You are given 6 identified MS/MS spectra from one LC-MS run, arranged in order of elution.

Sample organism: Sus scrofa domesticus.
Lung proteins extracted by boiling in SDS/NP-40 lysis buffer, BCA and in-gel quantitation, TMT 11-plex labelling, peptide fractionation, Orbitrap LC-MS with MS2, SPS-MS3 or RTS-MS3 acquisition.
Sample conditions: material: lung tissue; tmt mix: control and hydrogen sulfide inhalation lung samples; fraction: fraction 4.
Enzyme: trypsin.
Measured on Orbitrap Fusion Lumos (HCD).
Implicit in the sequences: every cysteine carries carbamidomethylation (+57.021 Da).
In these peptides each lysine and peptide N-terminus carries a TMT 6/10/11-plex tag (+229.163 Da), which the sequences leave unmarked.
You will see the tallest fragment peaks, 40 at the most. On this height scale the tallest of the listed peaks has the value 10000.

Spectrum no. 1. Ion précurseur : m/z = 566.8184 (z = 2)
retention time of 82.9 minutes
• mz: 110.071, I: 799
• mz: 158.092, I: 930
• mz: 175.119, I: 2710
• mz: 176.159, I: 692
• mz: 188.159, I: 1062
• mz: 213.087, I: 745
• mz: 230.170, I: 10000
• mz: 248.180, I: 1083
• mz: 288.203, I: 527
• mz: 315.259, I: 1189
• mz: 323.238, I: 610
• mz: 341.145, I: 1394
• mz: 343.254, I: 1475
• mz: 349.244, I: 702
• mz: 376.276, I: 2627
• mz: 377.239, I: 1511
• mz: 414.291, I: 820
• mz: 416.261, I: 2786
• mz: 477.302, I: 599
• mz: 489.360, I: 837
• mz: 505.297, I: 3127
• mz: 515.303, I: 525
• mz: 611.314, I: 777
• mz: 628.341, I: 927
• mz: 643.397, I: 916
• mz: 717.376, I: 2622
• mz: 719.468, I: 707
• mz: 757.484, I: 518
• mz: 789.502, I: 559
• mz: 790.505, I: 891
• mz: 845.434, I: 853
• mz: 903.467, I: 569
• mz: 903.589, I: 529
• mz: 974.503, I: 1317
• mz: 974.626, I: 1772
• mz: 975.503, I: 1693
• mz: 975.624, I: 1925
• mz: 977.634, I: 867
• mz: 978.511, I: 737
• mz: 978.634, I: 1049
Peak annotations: y1 +R 175.12, y2 +L 288.20, y3 +Q 416.26, y5 +PD 628.34, b1 +F 377.24, b2 +Q 505.30, b4 +PD 717.38, b5 +Q 845.43, y1-NH3 158.09, y5-NH3 611.31, a1 349.24, a2 477.30, QPD internal 341.15, cleaved tag 230.17
Best hit: FQPDQLR [0.98]
Modified residues: only the fixed ones

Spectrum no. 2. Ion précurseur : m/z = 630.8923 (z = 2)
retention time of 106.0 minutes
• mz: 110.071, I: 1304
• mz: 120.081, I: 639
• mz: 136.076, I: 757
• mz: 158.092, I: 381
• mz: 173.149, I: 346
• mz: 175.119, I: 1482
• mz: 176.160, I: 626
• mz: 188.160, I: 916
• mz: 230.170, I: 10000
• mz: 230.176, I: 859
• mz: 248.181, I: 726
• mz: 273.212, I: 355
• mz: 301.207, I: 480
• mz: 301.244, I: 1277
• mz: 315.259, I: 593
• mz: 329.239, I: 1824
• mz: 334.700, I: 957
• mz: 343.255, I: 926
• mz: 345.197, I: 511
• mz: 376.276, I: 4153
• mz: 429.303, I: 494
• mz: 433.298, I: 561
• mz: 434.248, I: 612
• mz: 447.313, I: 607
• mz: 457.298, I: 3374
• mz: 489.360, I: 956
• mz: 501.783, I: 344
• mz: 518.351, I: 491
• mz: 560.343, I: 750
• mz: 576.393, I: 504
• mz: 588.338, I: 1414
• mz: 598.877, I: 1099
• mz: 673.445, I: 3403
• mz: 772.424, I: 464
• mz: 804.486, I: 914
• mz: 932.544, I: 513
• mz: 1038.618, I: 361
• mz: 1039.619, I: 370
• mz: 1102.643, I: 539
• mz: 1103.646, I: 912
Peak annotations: y1 +K 376.28, y2 +I 489.36, y3 +S 576.39, y4 +P 673.45, y5 +M 804.49, y6 +Q 932.54, b1 +V 329.24, b2 +Q 457.30, b3 +M 588.34, b5 +PS 772.42, a1 301.24, a2 429.30, a3 560.34, cleaved tag 230.17
Best hit: VQMPSIK [0.99]
Modified residues: only the fixed ones

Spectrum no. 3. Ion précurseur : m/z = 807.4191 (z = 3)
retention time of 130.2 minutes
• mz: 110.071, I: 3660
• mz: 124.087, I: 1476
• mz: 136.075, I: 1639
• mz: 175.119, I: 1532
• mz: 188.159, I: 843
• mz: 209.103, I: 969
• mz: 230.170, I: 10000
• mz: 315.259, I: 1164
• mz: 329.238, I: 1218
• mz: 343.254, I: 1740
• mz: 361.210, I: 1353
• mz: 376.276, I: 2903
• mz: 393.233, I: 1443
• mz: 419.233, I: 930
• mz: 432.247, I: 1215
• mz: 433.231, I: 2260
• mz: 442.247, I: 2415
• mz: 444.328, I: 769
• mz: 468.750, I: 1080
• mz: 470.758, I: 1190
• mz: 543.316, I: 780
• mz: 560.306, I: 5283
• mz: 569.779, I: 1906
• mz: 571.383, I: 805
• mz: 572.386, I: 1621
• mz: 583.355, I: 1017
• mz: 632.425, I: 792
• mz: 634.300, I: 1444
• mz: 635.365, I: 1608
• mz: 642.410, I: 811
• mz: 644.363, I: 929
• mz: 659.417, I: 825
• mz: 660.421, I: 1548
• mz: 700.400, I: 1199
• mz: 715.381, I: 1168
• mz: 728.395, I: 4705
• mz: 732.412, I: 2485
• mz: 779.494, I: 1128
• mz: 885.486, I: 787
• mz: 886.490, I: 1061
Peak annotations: y1 +K 376.28, b1 +M 361.21, b2 +A 432.25, b3 +Q 560.31, b5 +PA 728.40, b6(2+) +H 433.23, b7(2+) +A 468.75, b9(2+) +SD 569.78, b10(2+) +E 634.30, a5 700.40, AH internal 209.10, imm(H) 110.07, imm(Y) 136.08, cleaved tag 230.17
Best hit: MAQPAHASDEIYEIMQK [0.99]
Modified residues: only the fixed ones

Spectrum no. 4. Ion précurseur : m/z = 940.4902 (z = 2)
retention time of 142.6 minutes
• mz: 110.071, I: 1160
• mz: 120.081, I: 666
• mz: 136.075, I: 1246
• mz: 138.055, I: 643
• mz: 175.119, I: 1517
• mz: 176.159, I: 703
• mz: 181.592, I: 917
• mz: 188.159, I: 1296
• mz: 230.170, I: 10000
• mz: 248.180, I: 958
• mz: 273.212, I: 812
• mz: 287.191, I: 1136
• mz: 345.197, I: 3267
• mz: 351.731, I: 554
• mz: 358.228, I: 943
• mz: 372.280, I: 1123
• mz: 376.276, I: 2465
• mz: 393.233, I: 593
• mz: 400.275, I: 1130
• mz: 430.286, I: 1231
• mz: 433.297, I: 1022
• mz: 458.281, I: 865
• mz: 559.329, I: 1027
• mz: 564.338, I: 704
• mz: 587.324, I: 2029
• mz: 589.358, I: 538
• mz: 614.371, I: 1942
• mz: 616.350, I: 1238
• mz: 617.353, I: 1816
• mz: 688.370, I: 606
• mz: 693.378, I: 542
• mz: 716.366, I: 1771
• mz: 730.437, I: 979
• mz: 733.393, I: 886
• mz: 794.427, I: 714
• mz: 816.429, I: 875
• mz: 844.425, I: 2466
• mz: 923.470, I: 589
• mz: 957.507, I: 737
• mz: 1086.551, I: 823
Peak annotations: y1 +K 376.28, y2 +G 433.30, y3 +M 564.34, y4 +E 693.38, y5 +T 794.43, y6 +E 923.47, b1 +D 345.20, b2 +L 458.28, b3 +E 587.32, b4 +E 716.37, b5 +Q 844.43, b6 +I 957.51, b7 +E 1086.55, a2 430.29, a3 559.33, a4 688.37, a5 816.43, cleaved tag 230.17
Best hit: DLEEQIETEMGK [0.99]
Modified residues: only the fixed ones

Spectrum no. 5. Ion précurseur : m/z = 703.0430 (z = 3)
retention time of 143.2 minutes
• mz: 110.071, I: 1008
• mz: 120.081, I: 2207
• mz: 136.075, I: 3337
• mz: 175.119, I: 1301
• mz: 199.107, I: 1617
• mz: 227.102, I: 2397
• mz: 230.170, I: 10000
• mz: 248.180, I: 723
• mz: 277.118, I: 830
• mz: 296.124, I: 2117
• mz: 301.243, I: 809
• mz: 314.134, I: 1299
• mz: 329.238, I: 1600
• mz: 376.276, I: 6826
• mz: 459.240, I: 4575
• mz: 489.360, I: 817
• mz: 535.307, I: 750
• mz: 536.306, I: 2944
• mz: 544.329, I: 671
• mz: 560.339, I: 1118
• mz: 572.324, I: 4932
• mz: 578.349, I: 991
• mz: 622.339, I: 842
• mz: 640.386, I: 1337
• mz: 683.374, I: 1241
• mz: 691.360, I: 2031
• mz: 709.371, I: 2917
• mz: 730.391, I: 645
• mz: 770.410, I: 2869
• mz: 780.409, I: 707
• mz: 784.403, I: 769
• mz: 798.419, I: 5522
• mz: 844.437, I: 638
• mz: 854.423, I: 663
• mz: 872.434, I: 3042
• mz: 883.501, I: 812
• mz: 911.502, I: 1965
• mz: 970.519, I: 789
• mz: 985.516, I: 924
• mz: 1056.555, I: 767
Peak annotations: y1 +K 376.28, y2 +C 536.31, y3 +F 683.37, y4 +S 770.41, y6 +SI 970.52, b2 +ND 459.24, b3 +I 572.32, b5 +PE 798.42, b6 +I 911.50, b5-H2O 780.41, a3 544.33, PE-CO internal 199.11, PE internal 227.10, PES-H2O internal 296.12, PES internal 314.13, imm(F) 120.08, cleaved tag 230.17
Best hit: NDIPEIPESISFCK [0.99]
Modified residues: only the fixed ones
Protein match: Leucine-rich repeat-containing protein 1 (LRRC1, A0A4X1UIR5)

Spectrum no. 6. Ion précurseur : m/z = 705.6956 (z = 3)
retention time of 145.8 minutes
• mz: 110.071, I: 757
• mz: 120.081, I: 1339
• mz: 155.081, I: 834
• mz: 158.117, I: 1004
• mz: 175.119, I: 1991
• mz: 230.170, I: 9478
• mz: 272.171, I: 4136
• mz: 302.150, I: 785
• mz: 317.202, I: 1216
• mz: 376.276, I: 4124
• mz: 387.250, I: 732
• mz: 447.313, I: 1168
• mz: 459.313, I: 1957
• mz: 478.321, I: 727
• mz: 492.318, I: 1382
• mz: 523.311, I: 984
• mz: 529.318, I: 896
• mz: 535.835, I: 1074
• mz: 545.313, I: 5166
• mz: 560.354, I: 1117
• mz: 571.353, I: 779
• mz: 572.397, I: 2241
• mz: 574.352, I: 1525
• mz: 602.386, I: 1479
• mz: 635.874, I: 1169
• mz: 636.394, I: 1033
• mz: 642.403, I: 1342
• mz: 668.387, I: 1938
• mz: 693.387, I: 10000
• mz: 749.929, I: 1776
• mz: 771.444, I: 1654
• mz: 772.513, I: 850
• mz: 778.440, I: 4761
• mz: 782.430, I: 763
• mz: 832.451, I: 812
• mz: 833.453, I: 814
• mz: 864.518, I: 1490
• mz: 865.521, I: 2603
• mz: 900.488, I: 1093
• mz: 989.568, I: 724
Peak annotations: y1 +R 175.12, y5 668.39, y6 +N 782.43, b3 +LEG 529.32, b4 +L 642.40, b5 +E 771.44, b6 +E 900.49, cleaved tag 230.17
Best hit: LEGLEETTCANPPWLR [0.90]
Modified residues: only the fixed ones